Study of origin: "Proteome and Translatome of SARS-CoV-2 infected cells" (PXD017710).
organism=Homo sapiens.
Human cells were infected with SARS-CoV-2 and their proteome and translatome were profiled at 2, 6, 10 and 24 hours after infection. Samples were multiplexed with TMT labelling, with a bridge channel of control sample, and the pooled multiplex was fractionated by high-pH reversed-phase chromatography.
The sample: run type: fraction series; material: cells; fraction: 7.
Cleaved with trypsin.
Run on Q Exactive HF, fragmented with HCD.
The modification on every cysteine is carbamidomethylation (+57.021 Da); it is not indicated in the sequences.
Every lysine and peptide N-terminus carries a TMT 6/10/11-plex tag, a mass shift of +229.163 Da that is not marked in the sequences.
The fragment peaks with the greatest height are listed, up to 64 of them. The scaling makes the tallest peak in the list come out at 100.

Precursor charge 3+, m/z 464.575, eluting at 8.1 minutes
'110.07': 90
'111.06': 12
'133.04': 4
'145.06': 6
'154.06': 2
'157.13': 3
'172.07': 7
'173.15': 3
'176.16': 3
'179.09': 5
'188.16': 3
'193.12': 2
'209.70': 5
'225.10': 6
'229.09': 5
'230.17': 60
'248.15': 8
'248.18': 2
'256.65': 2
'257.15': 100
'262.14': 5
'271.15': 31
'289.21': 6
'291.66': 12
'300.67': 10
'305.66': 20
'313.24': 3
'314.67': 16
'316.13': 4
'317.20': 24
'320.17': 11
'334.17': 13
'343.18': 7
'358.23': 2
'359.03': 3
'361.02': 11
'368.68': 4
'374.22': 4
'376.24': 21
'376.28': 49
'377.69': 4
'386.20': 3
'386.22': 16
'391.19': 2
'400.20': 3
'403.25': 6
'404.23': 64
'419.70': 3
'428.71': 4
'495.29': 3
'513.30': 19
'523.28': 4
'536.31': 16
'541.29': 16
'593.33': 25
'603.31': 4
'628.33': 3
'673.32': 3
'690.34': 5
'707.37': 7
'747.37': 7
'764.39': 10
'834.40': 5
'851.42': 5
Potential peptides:
* SSHSGNGCK	0.99
Formula: C50[13C]8H96N16[15N]2O19S | Explained intensity: 71% | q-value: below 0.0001 | Order not shown by the fragments: none
Assigned peaks:
m/z 110.07: immonium H
m/z 404.23: b2
m/z 230.17: tag ion
m/z 376.28: y1
m/z 271.15: b3(2+)
m/z 593.33: y3
m/z 317.20: b1
m/z 376.24: a2
m/z 305.66: b4-H2O(2+)
m/z 513.30: a3
m/z 536.31: y2
m/z 541.29: b3
m/z 386.22: b2-H2O
m/z 314.67: b4(2+)
m/z 334.17: b5-H2O(2+)
m/z 764.39: y5
m/z 707.37: y4
m/z 172.07: int(GN)
m/z 747.37: y5-NH3
m/z 343.18: b5(2+)
m/z 145.06: int(SG)
m/z 225.10: int(SH)
m/z 289.21: a1
m/z 690.34: y4-NH3
m/z 851.42: y6
m/z 229.09: int(GNG)
m/z 262.14: b3-H2O(2+)
m/z 834.40: y6-NH3
m/z 133.04: immonium C(cam)
m/z 316.13: int(SGNG)
m/z 428.71: b7(2+)
m/z 523.28: b3-H2O
m/z 628.33: b4
m/z 400.20: b6(2+)
m/z 419.70: b7-H2O(2+)
m/z 391.19: b6-H2O(2+)